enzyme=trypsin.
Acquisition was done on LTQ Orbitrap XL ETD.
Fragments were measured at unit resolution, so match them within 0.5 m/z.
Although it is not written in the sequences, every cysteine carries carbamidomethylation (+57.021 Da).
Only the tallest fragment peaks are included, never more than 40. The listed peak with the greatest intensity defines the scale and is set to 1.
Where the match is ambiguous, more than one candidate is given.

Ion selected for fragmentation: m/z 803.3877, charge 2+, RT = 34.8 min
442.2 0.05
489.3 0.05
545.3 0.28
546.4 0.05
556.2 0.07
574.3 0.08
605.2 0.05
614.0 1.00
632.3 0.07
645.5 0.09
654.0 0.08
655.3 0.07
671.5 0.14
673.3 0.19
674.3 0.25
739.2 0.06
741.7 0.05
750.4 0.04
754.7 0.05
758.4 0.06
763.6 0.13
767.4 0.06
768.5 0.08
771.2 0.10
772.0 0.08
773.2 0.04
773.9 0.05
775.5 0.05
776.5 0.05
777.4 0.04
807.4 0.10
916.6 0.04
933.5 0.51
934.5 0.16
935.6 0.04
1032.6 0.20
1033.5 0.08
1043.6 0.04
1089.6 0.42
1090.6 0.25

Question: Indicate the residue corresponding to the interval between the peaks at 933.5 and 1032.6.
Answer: Gap 99.1: valine (V), residue mass 99.1.

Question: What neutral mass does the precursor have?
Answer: Neutral mass: 1604.761 Da; formula: (m/z − 1.00728) × 2.

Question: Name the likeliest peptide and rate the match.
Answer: YTDHGVMKELQER
Reliability: very high
Runners-up: none

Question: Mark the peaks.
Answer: 614.0 y10^2, 933.5 y7, 1089.6 y9, 545.3 y4, 1090.6 y9 iso1, 674.3 y5, 1032.6 y8, 673.3 b6, 934.5 y7 iso1, 671.5 y11^2, 1033.5 y8 iso1, 574.3 b5, 655.3 b6-H2O, 556.2 b5-H2O, 489.3 a4, 1043.6 b9-H2O

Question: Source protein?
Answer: RNA helicase (TCDM_04204, V5B1V6), residues 401 to 413.

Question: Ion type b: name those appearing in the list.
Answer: b5 and b6.

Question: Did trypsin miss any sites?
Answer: 1 left uncut: after K8.

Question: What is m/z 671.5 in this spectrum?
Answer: m/z 671.5 = y11^2; the last 11 residues (DHGVMKELQER), charge 2+.